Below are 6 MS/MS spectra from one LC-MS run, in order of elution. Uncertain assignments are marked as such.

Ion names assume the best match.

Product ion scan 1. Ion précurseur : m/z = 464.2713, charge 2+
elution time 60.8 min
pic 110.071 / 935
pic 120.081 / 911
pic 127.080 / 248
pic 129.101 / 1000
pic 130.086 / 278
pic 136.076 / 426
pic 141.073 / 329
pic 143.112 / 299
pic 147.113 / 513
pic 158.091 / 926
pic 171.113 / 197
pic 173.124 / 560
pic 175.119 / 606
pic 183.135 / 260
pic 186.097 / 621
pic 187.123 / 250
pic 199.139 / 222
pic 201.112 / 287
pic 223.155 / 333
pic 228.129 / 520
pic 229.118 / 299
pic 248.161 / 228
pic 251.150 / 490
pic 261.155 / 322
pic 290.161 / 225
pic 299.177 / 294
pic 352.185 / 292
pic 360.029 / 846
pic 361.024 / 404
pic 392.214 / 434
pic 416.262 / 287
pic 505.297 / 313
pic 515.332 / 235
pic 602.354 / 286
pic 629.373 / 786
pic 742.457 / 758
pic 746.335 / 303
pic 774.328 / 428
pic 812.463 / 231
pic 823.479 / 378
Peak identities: 175.119 -> y1, 416.262 -> y3, 515.332 -> y4, 629.373 -> y5, 742.457 -> y6, 158.091 -> a2
Leading candidate: NALNVLQR (probable)
Modified residues: none | Chemical formula: C39H70N14O12 | Calculated monoisotopic mass: 926.5298 Da | Bonds covered: 5 of 7 | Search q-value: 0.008

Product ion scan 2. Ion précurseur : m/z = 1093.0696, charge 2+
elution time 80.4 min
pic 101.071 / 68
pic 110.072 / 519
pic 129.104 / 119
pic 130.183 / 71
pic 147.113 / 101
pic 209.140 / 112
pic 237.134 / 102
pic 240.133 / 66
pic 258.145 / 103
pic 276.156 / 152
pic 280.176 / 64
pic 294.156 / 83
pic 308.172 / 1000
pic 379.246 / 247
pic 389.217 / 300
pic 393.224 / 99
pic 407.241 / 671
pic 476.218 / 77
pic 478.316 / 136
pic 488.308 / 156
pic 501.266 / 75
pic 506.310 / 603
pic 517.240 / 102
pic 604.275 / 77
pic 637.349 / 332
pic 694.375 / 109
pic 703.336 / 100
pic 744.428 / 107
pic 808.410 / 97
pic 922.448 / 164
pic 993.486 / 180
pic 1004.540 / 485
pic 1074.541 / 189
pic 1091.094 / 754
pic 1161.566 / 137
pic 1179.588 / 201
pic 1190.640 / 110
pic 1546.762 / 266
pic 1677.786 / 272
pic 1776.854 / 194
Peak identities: none made
Leading candidate: no reliable match

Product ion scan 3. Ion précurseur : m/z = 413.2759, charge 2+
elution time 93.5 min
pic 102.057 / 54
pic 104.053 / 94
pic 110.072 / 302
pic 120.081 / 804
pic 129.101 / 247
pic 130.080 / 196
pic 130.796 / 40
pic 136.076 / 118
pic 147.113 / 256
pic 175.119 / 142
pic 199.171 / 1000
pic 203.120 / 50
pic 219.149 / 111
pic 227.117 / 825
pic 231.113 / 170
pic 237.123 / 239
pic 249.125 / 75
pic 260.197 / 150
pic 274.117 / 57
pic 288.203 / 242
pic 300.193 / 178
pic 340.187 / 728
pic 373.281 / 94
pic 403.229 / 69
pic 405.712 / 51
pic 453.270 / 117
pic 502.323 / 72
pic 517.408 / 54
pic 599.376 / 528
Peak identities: 147.113 -> y1, 260.197 -> y2, 373.281 -> y3, 502.323 -> y4, 599.376 -> y5, 300.193 -> y5 2+, 453.270 -> b4, 129.101 -> y1-H2O
Leading candidate: LLPELLK (likely); alternatively ILPELLK (unlikely)
Mass alone cannot separate the I and L versions.

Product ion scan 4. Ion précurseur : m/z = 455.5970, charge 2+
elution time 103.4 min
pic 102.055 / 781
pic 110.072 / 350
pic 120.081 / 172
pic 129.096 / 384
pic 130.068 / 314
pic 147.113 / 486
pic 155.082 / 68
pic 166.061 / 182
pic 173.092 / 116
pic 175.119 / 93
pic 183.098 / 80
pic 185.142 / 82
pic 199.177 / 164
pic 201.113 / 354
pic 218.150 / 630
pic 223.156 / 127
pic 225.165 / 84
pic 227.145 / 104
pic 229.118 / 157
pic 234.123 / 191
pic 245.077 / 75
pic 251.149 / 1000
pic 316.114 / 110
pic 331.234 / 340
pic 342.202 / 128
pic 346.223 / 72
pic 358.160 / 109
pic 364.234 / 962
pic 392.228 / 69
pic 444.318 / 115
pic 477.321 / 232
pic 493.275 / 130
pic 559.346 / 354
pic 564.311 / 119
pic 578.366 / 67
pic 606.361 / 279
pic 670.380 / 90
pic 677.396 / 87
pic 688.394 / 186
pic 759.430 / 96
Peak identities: none made
Leading candidate: no reliable match
Several fragments fit a peptide of similar m/z: IHLLEAEDLIAK (3+, m/z 455.60): 147.113 -> y1, 218.150 -> y2, 251.149 -> b2, 331.234 -> y3, 364.234 -> b3, 444.318 -> y4, 477.321 -> b4, 559.346 -> y5, 606.361 -> b5, 677.396 -> b6, 759.430 -> y7

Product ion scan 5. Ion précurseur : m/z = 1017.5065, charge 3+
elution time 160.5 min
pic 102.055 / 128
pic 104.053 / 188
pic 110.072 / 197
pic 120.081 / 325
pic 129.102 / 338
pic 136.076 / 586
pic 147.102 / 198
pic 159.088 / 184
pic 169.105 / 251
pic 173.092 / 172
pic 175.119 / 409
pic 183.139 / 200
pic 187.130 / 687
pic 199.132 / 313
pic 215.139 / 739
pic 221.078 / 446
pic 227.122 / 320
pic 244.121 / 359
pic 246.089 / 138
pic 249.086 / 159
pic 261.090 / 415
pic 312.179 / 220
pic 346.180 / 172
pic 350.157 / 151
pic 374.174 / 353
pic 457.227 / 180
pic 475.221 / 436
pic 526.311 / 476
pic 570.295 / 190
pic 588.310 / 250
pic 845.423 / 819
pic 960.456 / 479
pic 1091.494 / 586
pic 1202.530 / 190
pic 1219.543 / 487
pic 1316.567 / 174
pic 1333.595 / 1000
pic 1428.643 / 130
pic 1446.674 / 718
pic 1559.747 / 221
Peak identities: none made
Leading candidate: unidentified

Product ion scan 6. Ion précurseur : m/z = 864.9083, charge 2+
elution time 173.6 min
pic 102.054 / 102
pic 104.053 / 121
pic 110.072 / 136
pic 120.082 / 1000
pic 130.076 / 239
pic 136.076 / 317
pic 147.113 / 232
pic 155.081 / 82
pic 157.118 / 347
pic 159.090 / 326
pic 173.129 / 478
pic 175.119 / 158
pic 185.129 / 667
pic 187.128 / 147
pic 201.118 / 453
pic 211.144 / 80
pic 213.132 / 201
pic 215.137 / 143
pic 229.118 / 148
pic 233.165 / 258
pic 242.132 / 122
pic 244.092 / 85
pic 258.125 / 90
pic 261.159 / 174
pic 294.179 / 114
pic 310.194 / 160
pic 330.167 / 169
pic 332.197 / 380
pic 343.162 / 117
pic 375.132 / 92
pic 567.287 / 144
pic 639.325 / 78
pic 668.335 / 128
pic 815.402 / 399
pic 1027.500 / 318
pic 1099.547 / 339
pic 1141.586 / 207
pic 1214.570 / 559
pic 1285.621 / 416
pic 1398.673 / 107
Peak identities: 147.113 -> y1, 294.179 -> y2, 1027.500 -> y8, 330.167 -> b3, 173.129 -> a2, 102.054 -> E immonium, 120.082 -> F immonium, 159.090 -> W immonium
Leading candidate: TVEWWTQLC(+45.99)LEFK (unlikely)
Probable second peptide in the scan: AIFLADGNIFTTGFSR (2+, m/z 865.45): 175.119 -> y1, 185.129 -> b2, 332.197 -> b3, 567.287 -> y5, 668.335 -> y6, 815.402 -> y7, 1099.547 -> y10, 1285.621 -> y12

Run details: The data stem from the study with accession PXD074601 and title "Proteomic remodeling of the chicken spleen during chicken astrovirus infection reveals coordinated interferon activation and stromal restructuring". The sample comes from Gallus gallus. Experimental condition: strain: specific-pathogen-free White Leghorn; material: spleen; time: 4 days post-infection. Enzyme used for proteolysis: trypsin. Analysis was carried out on Q Exactive.